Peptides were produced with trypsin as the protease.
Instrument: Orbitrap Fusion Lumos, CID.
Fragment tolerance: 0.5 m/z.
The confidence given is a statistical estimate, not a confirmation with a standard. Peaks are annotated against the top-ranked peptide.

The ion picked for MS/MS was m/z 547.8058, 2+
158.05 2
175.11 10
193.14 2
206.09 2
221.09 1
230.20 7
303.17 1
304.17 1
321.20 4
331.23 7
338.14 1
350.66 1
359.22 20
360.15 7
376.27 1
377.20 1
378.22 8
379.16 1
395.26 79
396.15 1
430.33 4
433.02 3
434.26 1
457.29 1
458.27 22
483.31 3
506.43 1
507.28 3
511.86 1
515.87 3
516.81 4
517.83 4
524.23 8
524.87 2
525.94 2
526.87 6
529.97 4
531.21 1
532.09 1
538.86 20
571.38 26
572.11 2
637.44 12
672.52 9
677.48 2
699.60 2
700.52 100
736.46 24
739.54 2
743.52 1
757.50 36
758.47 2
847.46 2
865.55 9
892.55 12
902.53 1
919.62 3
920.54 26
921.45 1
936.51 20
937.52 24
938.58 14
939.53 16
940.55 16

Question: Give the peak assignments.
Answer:
- 175.11: y1
- 395.26: y3
- 524.23: y4
- 637.44: y5
- 736.46: y6
- 359.22: b1
- 458.27: b2
- 571.38: b3
- 700.52: b4
- 757.50: b5
- 920.54: b6
- 158.05: y1-NH3
- 321.20: y2-NH3
- 378.22: y3-NH3
- 507.28: y4-NH3
- 739.54: b5-H2O
- 331.23: a1
- 430.33: a2
- 892.55: a6
- 538.86: parent-H2O++
- 360.15: b1 iso1
- 379.16: y3-NH3 iso1
- 396.15: y3 iso1
- 758.47: b5 iso1
- 921.45: b6 iso1

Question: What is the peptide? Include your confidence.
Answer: {"[+229.1629]-EVIEGYR": "99%"}

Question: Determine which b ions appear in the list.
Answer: b1, b2, b3, b4, b5 and b6.

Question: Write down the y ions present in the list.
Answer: y1, y3, y4, y5 and y6.